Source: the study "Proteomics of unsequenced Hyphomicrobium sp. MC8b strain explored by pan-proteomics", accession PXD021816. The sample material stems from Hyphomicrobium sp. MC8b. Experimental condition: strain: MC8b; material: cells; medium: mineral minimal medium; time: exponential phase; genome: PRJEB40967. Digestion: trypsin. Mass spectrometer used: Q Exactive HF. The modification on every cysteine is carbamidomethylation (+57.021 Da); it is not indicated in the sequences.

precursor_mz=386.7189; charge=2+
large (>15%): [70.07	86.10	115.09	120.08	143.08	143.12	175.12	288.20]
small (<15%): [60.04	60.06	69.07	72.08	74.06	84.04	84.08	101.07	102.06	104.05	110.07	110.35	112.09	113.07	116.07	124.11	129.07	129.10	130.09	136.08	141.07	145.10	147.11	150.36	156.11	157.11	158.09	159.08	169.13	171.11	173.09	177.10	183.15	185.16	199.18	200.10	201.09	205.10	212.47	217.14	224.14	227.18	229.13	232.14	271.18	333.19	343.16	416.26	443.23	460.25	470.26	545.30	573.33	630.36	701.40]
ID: AAGLGDIR (99%)
PTMs: none
Calculated monoisotopic mass: 771.4239 Da
Precursor mass error: -0.8 ppm
Backbone bonds with an ion: 6 of 7
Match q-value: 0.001
What each peak is:
y1 +R 175.12
y2 +I 288.20
y4 +GD 460.25
y5 +L 573.33
y6 +G 630.36
y7 +A 701.40
b2 +AA 143.08
b3 +G 200.10
y1-18 157.11
y1-17 158.09
y2-17 271.18
y4-17 443.23
a2 115.09
internal AG-28 101.07
internal AG 129.07
internal GL-28 143.12
internal GL 171.11
internal GLGD 343.16
imm L/I 86.10
imm R-17 112.09